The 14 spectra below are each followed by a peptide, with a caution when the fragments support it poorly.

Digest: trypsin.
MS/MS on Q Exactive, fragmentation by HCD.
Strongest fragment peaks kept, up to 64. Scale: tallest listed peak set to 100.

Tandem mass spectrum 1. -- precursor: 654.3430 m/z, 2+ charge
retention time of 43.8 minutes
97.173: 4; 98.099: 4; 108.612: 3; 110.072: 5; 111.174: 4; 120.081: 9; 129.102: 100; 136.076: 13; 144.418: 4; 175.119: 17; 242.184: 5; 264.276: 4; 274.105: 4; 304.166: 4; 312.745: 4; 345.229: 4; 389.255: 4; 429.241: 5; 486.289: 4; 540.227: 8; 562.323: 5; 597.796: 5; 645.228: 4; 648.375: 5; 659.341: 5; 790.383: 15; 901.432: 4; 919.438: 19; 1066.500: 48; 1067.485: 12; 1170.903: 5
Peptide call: IKFEMEQNLR (good)
Bonds covered: 6 of 9 | Stretches of unproven order: E6-L9
Explained peaks:
y1: 175.119
y5: 659.341
y6: 790.383
y7: 919.438
y8: 1066.500
y9^2: 597.796
b2: 242.184
b3: 389.255
y7-18: 901.432
immonium F: 120.081

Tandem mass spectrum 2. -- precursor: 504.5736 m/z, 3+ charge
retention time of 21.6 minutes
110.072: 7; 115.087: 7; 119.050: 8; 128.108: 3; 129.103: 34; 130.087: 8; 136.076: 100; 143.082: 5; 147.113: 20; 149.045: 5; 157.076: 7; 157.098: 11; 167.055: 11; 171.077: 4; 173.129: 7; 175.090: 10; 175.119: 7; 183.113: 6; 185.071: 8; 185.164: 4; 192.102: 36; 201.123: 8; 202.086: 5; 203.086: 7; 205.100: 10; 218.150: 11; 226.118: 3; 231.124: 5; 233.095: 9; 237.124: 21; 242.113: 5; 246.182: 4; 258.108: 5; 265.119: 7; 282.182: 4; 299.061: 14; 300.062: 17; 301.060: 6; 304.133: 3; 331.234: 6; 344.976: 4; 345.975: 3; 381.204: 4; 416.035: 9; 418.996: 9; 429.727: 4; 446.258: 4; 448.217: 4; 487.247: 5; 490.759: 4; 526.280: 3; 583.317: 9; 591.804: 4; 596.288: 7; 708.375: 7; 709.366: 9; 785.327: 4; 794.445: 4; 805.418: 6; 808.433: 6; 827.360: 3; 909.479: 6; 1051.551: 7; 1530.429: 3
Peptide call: YTMAADM[Oxidation]KHDIAK with an M+1 precursor (firm)
Bonds covered: 8 of 12 | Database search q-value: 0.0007 | Stretches of unproven order: Y1-T2, M3-A5, M7-K8
Explained peaks:
y1: 147.113
y2: 218.150
y3: 331.234
y4: 446.258
y5: 583.317
y7^2: 429.727
y8^2: 487.247
b2: 265.119
y1-18: 129.103
y1-17: 130.087
y2-17: 201.123
y8-64: 909.479
y10-64: 1051.551
a2: 237.124
int AAD: 258.108
int TMA: 304.133
immonium H: 110.072
immonium Y: 136.076

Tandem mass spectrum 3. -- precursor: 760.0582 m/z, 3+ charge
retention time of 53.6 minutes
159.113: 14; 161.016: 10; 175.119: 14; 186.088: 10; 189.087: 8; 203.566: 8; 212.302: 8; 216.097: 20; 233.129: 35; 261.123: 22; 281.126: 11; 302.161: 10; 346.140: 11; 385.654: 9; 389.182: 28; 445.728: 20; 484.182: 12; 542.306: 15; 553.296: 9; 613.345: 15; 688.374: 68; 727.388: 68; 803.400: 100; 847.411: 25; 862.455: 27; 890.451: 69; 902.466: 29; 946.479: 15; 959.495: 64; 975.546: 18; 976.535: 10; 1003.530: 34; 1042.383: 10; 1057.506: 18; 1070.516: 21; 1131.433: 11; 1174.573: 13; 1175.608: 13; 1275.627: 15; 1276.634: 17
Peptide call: RAQSVANYLTSQGVN[Deamidated]GANLSAR (firm)
Bonds covered: 11 of 21 | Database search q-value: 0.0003 | Stretches of unproven order: R1-V5, S11-Q12, G16-A21
Explained peaks:
y1: 175.119
y7: 688.374
y8: 803.400
y9: 902.466
y10: 959.495
y12: 1174.573
y13: 1275.627
b5: 542.306
b6: 613.345
b7: 727.388
b8: 890.451
b8^2: 445.728
b9: 1003.530
y11-17: 1070.516
a8: 862.455
int AN: 186.088
int TS: 189.087
int QS: 216.097
y13 iso1: 1276.634

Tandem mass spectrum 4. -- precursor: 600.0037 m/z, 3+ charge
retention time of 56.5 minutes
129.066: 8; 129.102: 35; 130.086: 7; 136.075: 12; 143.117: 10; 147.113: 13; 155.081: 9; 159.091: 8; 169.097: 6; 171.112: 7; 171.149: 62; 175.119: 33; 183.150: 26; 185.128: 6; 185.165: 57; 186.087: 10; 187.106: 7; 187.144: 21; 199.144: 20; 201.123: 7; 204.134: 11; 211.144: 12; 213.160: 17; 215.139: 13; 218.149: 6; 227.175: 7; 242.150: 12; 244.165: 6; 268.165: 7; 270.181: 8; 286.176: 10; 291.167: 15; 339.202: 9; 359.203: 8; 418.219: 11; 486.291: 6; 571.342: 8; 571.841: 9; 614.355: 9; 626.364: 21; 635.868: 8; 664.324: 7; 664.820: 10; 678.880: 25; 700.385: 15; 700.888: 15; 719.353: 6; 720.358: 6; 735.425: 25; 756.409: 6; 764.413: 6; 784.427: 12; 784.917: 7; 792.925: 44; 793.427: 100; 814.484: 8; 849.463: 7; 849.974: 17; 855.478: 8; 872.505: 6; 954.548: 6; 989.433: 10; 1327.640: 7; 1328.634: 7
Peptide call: VIGQEEAVVAVSNAVRR with an M+1 precursor (firm)
Bonds covered: 9 of 16 | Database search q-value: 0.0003 | Stretches of unproven order: A7-V8, A10-R16
Explained peaks:
y1: 175.119
y8: 872.505
y9^2: 486.291
y11^2: 571.342
y12^2: 635.868
y13^2: 700.385
y14^2: 764.413
y15^2: 792.925
y16^2: 849.463
b2: 213.160
b3: 270.181
y8-17: 855.478
y9-17: 954.548
a2: 185.165
y11^2 iso1: 571.841
y13^2 iso1: 700.888
y15^2 iso1: 793.427

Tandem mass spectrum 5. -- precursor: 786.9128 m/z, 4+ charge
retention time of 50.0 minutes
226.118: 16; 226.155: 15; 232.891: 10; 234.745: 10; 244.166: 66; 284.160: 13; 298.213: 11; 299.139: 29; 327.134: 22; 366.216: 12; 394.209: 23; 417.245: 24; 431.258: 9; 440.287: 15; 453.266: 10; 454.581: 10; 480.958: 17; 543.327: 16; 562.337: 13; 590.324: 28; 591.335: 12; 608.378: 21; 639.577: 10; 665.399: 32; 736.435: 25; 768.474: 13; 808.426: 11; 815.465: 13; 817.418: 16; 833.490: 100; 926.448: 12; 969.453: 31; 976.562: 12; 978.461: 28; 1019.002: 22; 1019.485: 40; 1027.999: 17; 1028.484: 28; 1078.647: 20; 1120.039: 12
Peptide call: STINTGKLNAVSSGNHGDDSVLAAPAGPAPVPK with an M+2 precursor (good)
Bonds covered: 9 of 32 | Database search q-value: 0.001 | Stretches of unproven order: S1-L8, N9-S20, L22-A24, P28-A29, P30-V31, P32-K33
Explained peaks:
y2: 244.166
y4: 440.287
y6: 608.378
y7: 665.399
y8: 736.435
y9: 833.490
y9^2: 417.245
b8: 815.465
b20^2: 978.461
b21^2: 1027.999
y2-18: 226.155
b3-18: 284.160
b20-18^2: 969.453
b21-17^2: 1019.485
int PAG: 226.118
int PAGPA: 394.209

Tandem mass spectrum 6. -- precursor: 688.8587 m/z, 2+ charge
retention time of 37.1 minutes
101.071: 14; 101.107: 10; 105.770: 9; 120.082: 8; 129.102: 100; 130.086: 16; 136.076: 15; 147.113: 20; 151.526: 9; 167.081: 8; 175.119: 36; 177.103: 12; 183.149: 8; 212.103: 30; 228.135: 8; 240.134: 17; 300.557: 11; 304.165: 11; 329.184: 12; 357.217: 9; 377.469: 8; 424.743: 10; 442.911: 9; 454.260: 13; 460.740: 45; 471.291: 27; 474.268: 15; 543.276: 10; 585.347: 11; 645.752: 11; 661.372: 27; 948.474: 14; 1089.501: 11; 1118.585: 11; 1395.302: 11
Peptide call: KEAVDFTNPNLK with an M+1 precursor (good)
Bonds covered: 6 of 11 | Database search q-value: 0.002 | Stretches of unproven order: K1-E2, F6-N8, P9-L11
Explained peaks:
y1: 147.113
y4: 471.291
y8: 948.474
y10: 1118.585
b3: 329.184
b5: 543.276
y1-18: 129.102
y1-17: 130.086
y3-17: 357.217
y4-17: 454.260
b2-18: 240.134
a1: 101.107
immonium F: 120.082

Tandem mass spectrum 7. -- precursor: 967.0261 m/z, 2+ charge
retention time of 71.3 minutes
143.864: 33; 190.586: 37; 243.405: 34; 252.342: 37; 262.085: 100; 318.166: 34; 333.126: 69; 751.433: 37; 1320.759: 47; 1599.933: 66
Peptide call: none found

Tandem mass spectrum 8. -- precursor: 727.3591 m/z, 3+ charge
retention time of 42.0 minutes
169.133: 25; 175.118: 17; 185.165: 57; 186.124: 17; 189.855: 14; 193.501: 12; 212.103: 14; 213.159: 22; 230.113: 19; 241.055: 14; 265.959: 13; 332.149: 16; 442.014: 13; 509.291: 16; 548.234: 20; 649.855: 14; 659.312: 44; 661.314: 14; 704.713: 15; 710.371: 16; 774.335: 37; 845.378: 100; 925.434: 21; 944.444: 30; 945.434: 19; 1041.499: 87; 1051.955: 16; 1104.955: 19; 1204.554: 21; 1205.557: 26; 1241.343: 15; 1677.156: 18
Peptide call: IVTQGYGKEYPVADN[Ammonia-loss]GSVSGR (speculative)
Explained peaks:
y1: 175.118
y7: 659.312
y8: 774.335
y9: 845.378
y10: 944.444
y11: 1041.499
y12: 1204.554
b2: 213.159
y18-17^2: 925.434
a2: 185.165
int GK: 186.124
int TQ-18: 212.103
int TQ: 230.113
y12 iso1: 1205.557

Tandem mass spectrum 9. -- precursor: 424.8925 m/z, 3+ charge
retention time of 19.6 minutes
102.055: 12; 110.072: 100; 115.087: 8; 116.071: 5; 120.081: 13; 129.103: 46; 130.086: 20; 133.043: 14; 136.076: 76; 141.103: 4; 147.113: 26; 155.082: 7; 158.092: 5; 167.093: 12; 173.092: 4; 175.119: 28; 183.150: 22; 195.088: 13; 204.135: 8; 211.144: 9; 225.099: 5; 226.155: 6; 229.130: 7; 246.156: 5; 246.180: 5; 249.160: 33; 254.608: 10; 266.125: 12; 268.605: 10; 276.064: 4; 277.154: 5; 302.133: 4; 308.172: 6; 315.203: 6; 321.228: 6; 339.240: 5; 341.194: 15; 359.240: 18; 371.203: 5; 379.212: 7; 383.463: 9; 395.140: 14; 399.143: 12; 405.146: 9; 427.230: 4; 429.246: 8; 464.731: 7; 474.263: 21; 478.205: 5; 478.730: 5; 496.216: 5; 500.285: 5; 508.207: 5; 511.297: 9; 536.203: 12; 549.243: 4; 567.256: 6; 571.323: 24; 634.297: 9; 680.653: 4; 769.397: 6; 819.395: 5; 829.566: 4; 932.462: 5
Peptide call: HSCAHLIGHAVK (firm)
Bonds covered: 8 of 11 | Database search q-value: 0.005 | Stretches of unproven order: H1-S2, C3-A4
Explained peaks:
y1: 147.113
y2: 246.180
y5: 511.297
b2: 225.099
b4: 399.143
b5: 536.203
b5^2: 268.605
b8: 819.395
b9^2: 478.730
y1-18: 129.103
y1-17: 130.086
a5: 508.207
int GHA: 266.125
int IGH: 308.172
int IGHA: 379.212
immonium H: 110.072

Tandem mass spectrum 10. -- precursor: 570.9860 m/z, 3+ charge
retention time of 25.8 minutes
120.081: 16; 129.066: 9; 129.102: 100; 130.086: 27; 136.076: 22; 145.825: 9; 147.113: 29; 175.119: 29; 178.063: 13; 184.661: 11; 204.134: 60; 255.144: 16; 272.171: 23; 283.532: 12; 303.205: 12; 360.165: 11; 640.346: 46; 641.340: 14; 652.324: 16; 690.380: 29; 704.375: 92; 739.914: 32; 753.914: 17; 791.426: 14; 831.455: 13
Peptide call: RRQNNPILTGEAGVGK with an M+1 precursor (good)
Bonds covered: 5 of 15 | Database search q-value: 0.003 | Stretches of unproven order: R1-I7, L8-E11, A12-G13
Explained peaks:
y1: 147.113
y2: 204.134
y3: 303.205
y9: 831.455
b11^2: 640.346
b13^2: 704.375
b14^2: 753.914
y1-18: 129.102
y1-17: 130.086
b5-17: 652.324
int AG: 129.066

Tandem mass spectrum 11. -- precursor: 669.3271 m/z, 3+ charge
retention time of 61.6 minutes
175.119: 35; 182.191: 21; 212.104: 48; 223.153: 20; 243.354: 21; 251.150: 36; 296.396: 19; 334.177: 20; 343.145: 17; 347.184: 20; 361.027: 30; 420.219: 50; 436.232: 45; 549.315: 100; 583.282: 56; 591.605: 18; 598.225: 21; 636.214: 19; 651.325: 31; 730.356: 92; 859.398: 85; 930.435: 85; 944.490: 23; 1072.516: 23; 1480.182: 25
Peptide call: HLNALPSPDMAEFYTSGR (good)
Bonds covered: 9 of 17 | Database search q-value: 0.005 | Stretches of unproven order: H1-L2, N3-A4, P6-M10, T15-G17
Explained peaks:
y1: 175.119
y4: 420.219
y5: 583.282
y6: 730.356
y7: 859.398
y8: 930.435
b2: 251.150
b4: 436.232
b5: 549.315
b3-18: 347.184
a2: 223.153

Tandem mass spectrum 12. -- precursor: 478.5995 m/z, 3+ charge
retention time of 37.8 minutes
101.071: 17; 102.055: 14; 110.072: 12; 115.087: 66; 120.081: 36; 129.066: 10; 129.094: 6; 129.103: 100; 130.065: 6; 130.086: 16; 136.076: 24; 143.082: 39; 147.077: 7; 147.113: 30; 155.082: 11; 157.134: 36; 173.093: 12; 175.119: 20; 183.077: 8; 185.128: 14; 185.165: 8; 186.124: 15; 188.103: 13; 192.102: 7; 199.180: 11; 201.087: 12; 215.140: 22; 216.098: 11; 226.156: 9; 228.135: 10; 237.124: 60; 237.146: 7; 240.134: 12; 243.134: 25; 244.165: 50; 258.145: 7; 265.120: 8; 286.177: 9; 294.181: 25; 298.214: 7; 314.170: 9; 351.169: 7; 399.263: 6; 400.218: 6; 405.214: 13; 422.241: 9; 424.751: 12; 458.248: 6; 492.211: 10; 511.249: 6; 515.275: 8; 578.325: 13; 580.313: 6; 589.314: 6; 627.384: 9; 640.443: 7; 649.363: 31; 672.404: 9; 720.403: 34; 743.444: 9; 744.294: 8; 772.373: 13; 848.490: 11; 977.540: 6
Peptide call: AALEAEKAAGVQFK with an M+1 precursor (firm)
Bonds covered: 10 of 13 | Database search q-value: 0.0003 | Stretches of unproven order: E4-A5, G10-V11
Explained peaks:
y1: 147.113
y2: 294.181
y3: 422.241
y5: 578.325
y6: 649.363
y7: 720.403
y8: 848.490
y8^2: 424.751
y9: 977.540
y11^2: 589.314
b2: 143.082
y1-18: 129.103
y1-17: 130.086
y3-17: 405.214
y11-18^2: 580.313
a2: 115.087
int AGV: 228.135
int ALE: 314.170
int AEKA: 400.218
immonium Q: 101.071
immonium E: 102.055
immonium F: 120.081

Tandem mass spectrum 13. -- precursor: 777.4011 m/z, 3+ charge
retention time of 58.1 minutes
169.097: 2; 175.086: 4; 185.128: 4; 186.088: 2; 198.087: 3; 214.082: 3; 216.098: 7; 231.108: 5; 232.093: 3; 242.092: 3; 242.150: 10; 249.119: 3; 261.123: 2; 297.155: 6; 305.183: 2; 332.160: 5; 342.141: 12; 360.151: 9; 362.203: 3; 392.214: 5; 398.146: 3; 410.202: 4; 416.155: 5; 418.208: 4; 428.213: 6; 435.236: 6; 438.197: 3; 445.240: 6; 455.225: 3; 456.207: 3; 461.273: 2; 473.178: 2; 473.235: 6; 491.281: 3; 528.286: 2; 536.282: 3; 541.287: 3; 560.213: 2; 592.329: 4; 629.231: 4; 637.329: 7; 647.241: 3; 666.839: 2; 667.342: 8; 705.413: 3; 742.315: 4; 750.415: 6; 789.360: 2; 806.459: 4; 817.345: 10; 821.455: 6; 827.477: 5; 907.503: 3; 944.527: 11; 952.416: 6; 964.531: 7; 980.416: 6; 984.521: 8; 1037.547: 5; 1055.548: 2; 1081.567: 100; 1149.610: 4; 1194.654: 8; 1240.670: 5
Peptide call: M[Oxidation]GELATRSGSQLPYAITTPYR with an M+2 precursor (good)
Bonds covered: 8 of 20 | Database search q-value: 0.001 | Stretches of unproven order: M1-Q11, P19-R21
Explained peaks:
y3: 435.236
y4: 536.282
y5: 637.329
y6: 750.415
y7: 821.455
y8: 984.521
y9: 1081.567
y9^2: 541.287
y10: 1194.654
y3-17: 418.208
int SGS-18: 214.082
int SGS: 232.093
int PYA: 332.160
int SGSQ: 360.151

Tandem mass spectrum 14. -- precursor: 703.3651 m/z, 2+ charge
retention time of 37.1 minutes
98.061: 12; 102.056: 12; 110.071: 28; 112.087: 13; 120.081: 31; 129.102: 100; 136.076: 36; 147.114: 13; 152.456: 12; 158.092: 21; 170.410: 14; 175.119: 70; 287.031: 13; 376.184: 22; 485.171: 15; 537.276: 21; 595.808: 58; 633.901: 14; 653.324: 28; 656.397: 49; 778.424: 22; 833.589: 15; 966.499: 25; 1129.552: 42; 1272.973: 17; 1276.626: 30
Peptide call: KFYSTGAIYAQR with an M+1 precursor (good)
Bonds covered: 6 of 11 | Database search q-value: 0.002 | Stretches of unproven order: S4-T5, G6-I8, Y9-Q11
Explained peaks:
y1: 175.119
y4: 537.276
y7: 778.424
y9: 966.499
y10: 1129.552
y11: 1276.626
y1-17: 158.092
immonium R-17: 112.087
immonium F: 120.081
immonium Y: 136.076